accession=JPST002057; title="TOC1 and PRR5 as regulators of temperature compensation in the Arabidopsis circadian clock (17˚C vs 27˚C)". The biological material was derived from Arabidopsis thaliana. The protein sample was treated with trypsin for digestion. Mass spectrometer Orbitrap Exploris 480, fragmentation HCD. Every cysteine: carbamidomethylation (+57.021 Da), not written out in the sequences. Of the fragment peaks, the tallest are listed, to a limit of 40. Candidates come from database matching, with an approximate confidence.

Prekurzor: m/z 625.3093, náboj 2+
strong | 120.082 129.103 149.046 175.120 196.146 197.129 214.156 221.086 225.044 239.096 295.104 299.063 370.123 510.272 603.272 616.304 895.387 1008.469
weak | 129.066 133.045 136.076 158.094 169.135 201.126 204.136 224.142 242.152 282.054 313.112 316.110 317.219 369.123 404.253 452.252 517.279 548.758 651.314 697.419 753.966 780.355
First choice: QIIDESCSLGK
Certainty: 0.99
Alternatives: none
PTMs: only the fixed ones; Elemental formula: C51H88N14O20S
Matched peaks: 129.103: y1-H2O, 133.045: imm(C(cam)), 204.136: y2, 214.156: a2, 224.142: b2-H2O, 242.152: b2, 317.219: y3, 404.253: y4, 452.252: b4-H2O, 616.304: prec-H2O 2+, 651.314: y6, 780.355: y7, 895.387: y8, 1008.469: y9